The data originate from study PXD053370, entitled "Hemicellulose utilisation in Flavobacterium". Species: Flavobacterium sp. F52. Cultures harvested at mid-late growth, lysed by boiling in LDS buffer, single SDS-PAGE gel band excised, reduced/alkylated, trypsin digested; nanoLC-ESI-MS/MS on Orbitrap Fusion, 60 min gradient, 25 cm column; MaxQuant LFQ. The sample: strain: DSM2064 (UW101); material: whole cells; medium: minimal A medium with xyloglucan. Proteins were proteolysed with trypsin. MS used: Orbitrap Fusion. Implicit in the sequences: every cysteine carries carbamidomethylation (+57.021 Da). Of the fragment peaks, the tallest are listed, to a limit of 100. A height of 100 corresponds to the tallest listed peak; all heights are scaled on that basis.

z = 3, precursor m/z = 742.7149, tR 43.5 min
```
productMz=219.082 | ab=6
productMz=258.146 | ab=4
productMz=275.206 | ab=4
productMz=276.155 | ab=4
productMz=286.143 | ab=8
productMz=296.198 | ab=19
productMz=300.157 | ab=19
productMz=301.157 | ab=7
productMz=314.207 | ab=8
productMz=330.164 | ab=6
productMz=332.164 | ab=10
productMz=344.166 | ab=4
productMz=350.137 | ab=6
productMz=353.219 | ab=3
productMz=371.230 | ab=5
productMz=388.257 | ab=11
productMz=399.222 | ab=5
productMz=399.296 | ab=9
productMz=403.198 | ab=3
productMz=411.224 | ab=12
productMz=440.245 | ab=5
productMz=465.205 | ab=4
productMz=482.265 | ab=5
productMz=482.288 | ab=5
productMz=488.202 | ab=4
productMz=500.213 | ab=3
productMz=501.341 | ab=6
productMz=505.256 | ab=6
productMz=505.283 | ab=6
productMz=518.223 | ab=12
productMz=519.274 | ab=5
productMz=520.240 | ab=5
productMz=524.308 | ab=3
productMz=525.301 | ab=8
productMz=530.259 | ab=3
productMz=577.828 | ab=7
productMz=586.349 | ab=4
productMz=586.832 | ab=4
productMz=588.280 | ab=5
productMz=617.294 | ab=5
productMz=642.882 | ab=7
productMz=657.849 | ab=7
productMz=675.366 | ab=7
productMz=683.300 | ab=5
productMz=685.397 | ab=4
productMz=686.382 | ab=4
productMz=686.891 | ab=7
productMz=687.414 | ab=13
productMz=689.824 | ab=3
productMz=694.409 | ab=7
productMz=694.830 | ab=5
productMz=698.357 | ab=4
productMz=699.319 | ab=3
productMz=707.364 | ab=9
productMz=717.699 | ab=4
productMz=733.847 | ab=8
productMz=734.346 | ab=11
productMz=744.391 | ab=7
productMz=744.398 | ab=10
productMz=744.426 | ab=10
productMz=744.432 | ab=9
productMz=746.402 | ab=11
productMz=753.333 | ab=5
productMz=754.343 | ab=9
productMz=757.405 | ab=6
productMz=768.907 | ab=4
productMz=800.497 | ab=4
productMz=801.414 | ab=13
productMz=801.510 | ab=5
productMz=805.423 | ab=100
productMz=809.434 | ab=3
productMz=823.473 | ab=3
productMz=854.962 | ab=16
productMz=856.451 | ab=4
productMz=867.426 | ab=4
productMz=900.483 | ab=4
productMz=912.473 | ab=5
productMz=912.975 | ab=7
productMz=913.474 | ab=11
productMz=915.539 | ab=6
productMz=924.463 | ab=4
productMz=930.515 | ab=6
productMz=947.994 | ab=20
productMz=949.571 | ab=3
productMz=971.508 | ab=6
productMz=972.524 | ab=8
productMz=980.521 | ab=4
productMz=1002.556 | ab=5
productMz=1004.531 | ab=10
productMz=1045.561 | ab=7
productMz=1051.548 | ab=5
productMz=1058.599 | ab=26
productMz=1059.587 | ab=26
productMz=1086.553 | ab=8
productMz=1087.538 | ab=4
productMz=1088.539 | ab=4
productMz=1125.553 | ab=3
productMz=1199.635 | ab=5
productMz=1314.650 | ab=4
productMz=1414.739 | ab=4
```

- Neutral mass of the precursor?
  Multiplying (m/z − 1.00728) by 3 gives a neutral mass of 2225.123 Da.

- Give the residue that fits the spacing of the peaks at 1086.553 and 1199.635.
  With a residue mass of 113.084, leucine or isoleucine (L/I) matches the gap of 113.082.

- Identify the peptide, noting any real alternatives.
  SMIADVPVVDIDAVFESYKK [0.99]

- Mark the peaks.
  y(2) +KK (275.206) | y(4) +SY (525.301) | y(6) +FE (801.414) | y(7) +V (900.483) | y(8) +A (971.508) | y(9) +D (1086.553) | y(10) +I (1199.635) | y(11) +D (1314.650) | y(12)++ +V (707.364) | y(14)++ +PV (805.423) | y(15)++ +V (854.962) | y(17)++ +AD (947.994) | y(18)++ +I (1004.531) | b(2) +SM (219.082) | b(3) +I (332.164) | b(4) +A (403.198) | b(5) +D (518.223) | b(6) +V (617.294) | b(9) +PVV (912.473) | y(12)-H2O++ (698.357) | b(5)-H2O (500.213) | internal VPV (296.198) | internal IADV (399.222) | internal DVPV (411.224) | internal PVVDI (524.308)
Probable co-eluting peptide: ISLIGSNLWIIQK [z=2] - b(3) (314.207) | y(3) (388.257) | y(4) (501.341) | y(5) (687.414) | y(6) (800.497) | y(9) (1058.599)